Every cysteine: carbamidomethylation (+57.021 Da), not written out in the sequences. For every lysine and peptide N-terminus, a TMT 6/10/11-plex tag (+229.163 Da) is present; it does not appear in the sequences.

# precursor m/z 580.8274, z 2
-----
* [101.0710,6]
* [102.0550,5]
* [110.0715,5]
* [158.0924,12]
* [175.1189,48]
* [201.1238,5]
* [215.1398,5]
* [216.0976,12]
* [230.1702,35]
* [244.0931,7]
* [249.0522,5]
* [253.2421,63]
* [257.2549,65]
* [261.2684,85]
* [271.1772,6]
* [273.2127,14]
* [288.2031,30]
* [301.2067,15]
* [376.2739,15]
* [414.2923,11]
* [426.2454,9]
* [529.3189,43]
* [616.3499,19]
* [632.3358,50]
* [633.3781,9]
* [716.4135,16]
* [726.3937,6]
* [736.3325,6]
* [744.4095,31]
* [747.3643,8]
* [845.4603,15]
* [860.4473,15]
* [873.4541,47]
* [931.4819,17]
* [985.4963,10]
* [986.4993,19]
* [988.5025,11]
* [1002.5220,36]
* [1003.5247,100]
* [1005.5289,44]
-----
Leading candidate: ALDSQELR [99%]
Modifications: only the fixed ones
Chemical formula: C46[13C]4H86N13[15N]O17
Calculated mass: 1159.6400 Da
Bonds covered: 7 of 7
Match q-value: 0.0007
From protein: Importin subunit alpha (MGAL_10B011158, A0A8B6EZB4)
Protein's organism: Mytilus galloprovincialis
Order not shown by the fragments: none
Marked peaks:
-----
* [101.0710,6] = immonium Q
* [102.0550,5] = immonium E
* [110.0715,5] = ?
* [158.0924,12] = y1-NH3
* [175.1189,48] = y1
* [201.1238,5] = ?
* [215.1398,5] = ?
* [216.0976,12] = ?
* [230.1702,35] = cleaved tag
* [244.0931,7] = ?
* [249.0522,5] = ?
* [253.2421,63] = ?
* [257.2549,65] = ?
* [261.2684,85] = ?
* [271.1772,6] = y2-NH3
* [273.2127,14] = a1
* [288.2031,30] = y2
* [301.2067,15] = b1
* [376.2739,15] = ?
* [414.2923,11] = b2
* [426.2454,9] = ?
* [529.3189,43] = b3
* [616.3499,19] = b4
* [632.3358,50] = y5
* [633.3781,9] = ?
* [716.4135,16] = a5
* [726.3937,6] = b5-H2O
* [736.3325,6] = ?
* [744.4095,31] = b5
* [747.3643,8] = y6
* [845.4603,15] = a6
* [860.4473,15] = y7
* [873.4541,47] = b6
* [931.4819,17] = ?
* [985.4963,10] = ?
* [986.4993,19] = ?
* [988.5025,11] = ?
* [1002.5220,36] = ?
* [1003.5247,100] = ?
* [1005.5289,44] = ?
-----

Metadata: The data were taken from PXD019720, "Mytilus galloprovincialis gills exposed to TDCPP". The analysed material came from Mytilus galloprovincialis. Sample conditions: run type: fraction series; material: gills; mixed conditions: control, solvent control (acetone) and TDCPP 10 µg/L at 7 and 28 days; extract: high pH reversed-phase peptide fraction; fraction: fraction 1. Proteins were digested with trypsin. MS instrument: LTQ Orbitrap Elite.